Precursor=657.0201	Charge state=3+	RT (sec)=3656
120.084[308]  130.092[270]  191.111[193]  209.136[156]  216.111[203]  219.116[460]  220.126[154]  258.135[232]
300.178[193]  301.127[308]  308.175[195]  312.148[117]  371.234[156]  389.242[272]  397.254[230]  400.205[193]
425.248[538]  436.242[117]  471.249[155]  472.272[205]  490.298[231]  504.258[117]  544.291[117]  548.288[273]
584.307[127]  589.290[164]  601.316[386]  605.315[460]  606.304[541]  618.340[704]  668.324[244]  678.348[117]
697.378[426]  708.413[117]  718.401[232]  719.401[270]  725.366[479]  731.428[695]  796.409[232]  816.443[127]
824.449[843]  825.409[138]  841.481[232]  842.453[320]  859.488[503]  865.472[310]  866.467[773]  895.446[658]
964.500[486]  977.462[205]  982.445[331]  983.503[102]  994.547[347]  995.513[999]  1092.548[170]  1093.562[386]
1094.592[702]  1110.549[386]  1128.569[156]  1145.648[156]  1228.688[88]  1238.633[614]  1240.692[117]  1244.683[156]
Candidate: [Gln->pyro-Glu]-QSLIYHVASQQIQTLEK
Posterior probability: 90%
Not ruled out: none
Mods: cyclisation to pyroglutamate on the N-terminus; Formula: C88H141N23O28; Theoretical neutral mass: 1968.0316 Da; Mass error: +3.5 ppm; Cleavages seen: 6 of 16; From protein: Glycine N-acyltransferase-like protein Keg1 (Keg1, Q9DCY0); Taxon: Mus musculus; Observed mass: 1968.038 Da
Peaks accounted for: 618.340 -> y5; 731.428 -> y6; 1238.633 -> b11; 425.248 -> b4; 859.488 -> y7; 964.500 -> b9-H2O; 725.366 -> b6; 601.316 -> y5-NH3; 1110.549 -> b10; 842.453 -> y7-NH3; 389.242 -> y3; 841.481 -> y7-H2O; 472.272 -> y4-H2O; 1092.548 -> b10-H2O; 371.234 -> y3-H2O; 1128.569 -> y10-NH3; 1244.683 -> y11

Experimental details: The analysed material came from Mus musculus. The proteins underwent trypsin digestion. The instrument in this experiment was TripleTOF 5600.